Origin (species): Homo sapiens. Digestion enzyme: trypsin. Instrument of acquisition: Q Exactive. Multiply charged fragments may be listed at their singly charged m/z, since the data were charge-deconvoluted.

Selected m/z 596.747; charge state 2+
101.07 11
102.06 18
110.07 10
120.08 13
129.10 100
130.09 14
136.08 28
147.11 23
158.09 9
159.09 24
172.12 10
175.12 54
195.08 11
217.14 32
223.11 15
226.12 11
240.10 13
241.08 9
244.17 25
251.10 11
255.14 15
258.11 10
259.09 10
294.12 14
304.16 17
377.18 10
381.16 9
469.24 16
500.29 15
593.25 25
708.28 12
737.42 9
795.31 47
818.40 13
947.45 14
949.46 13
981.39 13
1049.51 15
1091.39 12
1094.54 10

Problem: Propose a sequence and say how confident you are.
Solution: NPWSDSESDR
Confidence in the match: high
Other candidates: none in contention

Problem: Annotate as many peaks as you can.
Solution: 175.12 y1, 377.18 y3, 593.25 y5, 708.28 y6, 795.31 y7, 981.39 y8, 158.09 y1-NH3, 195.08 b2-NH3, 381.16 b3-NH3, 102.06 E immonium, 159.09 W immonium

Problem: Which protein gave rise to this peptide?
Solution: DNA topoisomerase 2-alpha (TOP2A, P11388), residues 1292 to 1301.

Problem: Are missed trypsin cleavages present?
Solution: It has none.

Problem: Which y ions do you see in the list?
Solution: y1, y3, y5, y6, y7 and y8.

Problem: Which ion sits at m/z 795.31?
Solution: m/z 795.31, ion y7, the last 7 residues (SDSESDR), charge 1+.